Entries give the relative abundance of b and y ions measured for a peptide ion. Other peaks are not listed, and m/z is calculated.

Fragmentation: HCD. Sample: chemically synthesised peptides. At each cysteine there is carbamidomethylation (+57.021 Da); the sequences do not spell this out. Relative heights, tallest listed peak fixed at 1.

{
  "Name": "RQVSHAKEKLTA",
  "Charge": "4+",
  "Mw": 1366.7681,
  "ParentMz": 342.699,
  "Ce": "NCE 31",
  "mz": [285.167, 471.267, 384.235, 304.667, 191.103, 492.777, 449.261, 468.754, 345.213, 608.326, 689.419, 532.802, 760.456, 355.537, 426.914, 679.363, 393.232, 561.324, 236.137, 589.344],
  "ab": [1.00, 0.47, 0.34, 0.27, 0.26, 0.22, 0.20, 0.16, 0.15, 0.13, 0.13, 0.12, 0.12, 0.10, 0.10, 0.10, 0.09, 0.08, 0.06, 0.05],
  "ann": ["b2", "b4", "b3", "b5^2+", "y2", "y9^2+", "y8^2+", "b8^2+", "y6^2+", "b5", "y6", "b9^2+", "y7", "b9^3+", "b11^3+", "b6", "b10^3+", "y5", "b4^2+", "b10^2+"]
}

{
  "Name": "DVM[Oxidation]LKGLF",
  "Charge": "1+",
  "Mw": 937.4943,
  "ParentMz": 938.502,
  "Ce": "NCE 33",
  "mz": [362.138, 464.287, 660.339, 215.103, 773.423, 475.222, 577.371, 603.317, 724.406, 823.475, 166.086],
  "ab": [1.00, 0.33, 0.17, 0.14, 0.14, 0.12, 0.07, 0.03, 0.03, 0.02, 0.01],
  "ann": ["b3", "y4", "b6", "b2", "b7", "b4", "y5", "b5", "y6", "y7", "y1"]
}

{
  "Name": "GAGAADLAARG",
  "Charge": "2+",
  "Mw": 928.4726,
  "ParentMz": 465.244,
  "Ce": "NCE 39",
  "mz": [487.299, 673.363, 602.326, 186.087, 374.215, 129.066, 801.421, 303.178, 257.124, 744.400, 232.140, 328.162, 244.153],
  "ab": [1.00, 0.97, 0.85, 0.75, 0.55, 0.51, 0.43, 0.22, 0.21, 0.17, 0.06, 0.03, 0.01],
  "ann": ["y5", "y7", "y6", "b3", "y4", "b2", "y9", "y3", "b4", "y8", "y2", "b5", "y5^2+"]
}

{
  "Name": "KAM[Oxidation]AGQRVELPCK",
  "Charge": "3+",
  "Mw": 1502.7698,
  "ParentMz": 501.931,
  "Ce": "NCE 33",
  "mz": [550.798, 404.196, 688.345, 494.256, 147.113, 652.826, 579.308, 307.143, 679.339, 517.280, 543.790, 599.324, 200.139, 646.323, 1100.588, 380.200, 745.391, 347.175, 987.504, 1157.609, 418.212, 429.734, 515.279, 603.292, 1086.572, 1029.551],
  "ab": [1.00, 0.93, 0.86, 0.57, 0.44, 0.38, 0.35, 0.29, 0.23, 0.21, 0.18, 0.17, 0.08, 0.07, 0.07, 0.06, 0.05, 0.04, 0.04, 0.04, 0.02, 0.02, 0.02, 0.02, 0.02, 0.01],
  "ann": ["b10^2+", "y3", "y12^2+", "b9^2+", "y1", "y11^2+", "y10^2+", "y2", "b12^2+", "y4", "y9^2+", "b11^2+", "b2", "y5", "b10", "b7^2+", "y6", "b3", "b9", "y10", "b4", "b8^2+", "y8^2+", "b6", "y9", "y8"]
}

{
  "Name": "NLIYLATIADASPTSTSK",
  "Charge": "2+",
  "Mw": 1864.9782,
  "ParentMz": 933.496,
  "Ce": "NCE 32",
  "mz": [341.218, 620.325, 964.458, 228.134, 1249.627, 1178.590, 778.394, 707.357, 893.421, 504.282, 1525.774, 1077.542, 1362.711, 422.225, 617.366, 335.193, 234.145, 688.403, 789.451, 523.272, 1638.859, 147.113],
  "ab": [1.00, 0.98, 0.86, 0.73, 0.51, 0.50, 0.40, 0.39, 0.38, 0.35, 0.31, 0.30, 0.23, 0.15, 0.12, 0.08, 0.07, 0.07, 0.05, 0.03, 0.03, 0.02],
  "ann": ["b3", "y6", "y10", "b2", "y13", "y12", "y8", "y7", "y9", "b4", "y15", "y11", "y14", "y4", "b5", "y3", "y2", "b6", "b7", "y5", "y16", "y1"]
}

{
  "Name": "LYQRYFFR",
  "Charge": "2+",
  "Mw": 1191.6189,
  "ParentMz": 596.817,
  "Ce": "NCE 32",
  "mz": [175.119, 1018.515, 632.319, 540.275, 871.446, 1079.542, 277.155, 322.187, 561.314, 469.256, 458.743],
  "ab": [1.00, 0.50, 0.44, 0.28, 0.26, 0.26, 0.24, 0.24, 0.13, 0.09, 0.08],
  "ann": ["y1", "b7", "y4", "y7^2+", "b6", "y7", "b2", "y2", "b4", "y3", "y6^2+"]
}

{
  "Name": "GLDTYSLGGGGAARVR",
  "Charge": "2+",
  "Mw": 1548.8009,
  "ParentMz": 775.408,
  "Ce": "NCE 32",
  "mz": [632.841, 175.119, 800.449, 387.187, 1000.565, 286.140, 690.355, 582.318, 171.113, 913.533, 500.786, 743.427, 457.270, 274.187, 1163.628, 1375.696, 400.728, 637.283, 686.406, 1276.628, 550.251, 1049.490, 430.288],
  "ab": [1.00, 0.25, 0.22, 0.13, 0.13, 0.11, 0.10, 0.09, 0.08, 0.08, 0.06, 0.06, 0.05, 0.04, 0.04, 0.04, 0.03, 0.03, 0.03, 0.03, 0.02, 0.02, 0.01],
  "ann": ["y13^2+", "y1", "y9", "b4", "y11", "b3", "y14^2+", "y12^2+", "b2", "y10", "y11^2+", "y8", "y10^2+", "y2", "y12", "b15", "y9^2+", "b6", "y7", "b14", "b5", "b12", "y3"]
}

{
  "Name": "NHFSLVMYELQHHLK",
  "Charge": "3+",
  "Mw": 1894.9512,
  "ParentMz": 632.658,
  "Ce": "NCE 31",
  "mz": [252.109, 698.362, 534.315, 775.457, 1067.563, 829.403, 599.294, 904.500, 397.256, 822.932, 147.113, 399.178, 662.373, 1121.508, 1198.604, 260.197, 749.398, 486.210, 818.888, 599.805, 649.340, 388.232, 705.882, 992.466, 452.754, 267.661, 496.737, 1297.672],
  "ab": [1.00, 0.79, 0.51, 0.51, 0.51, 0.48, 0.44, 0.44, 0.39, 0.39, 0.34, 0.34, 0.30, 0.26, 0.26, 0.24, 0.17, 0.16, 0.16, 0.15, 0.15, 0.14, 0.11, 0.11, 0.04, 0.03, 0.03, 0.03],
  "ann": ["b2", "b6", "y4", "y6", "y8", "b7", "b5", "y7", "y3", "y13^2+", "y1", "b3", "y5", "b9", "y9", "y2", "y12^2+", "b4", "b13^2+", "y9^2+", "y10^2+", "y6^2+", "y11^2+", "b8", "y7^2+", "y4^2+", "b8^2+", "y10"]
}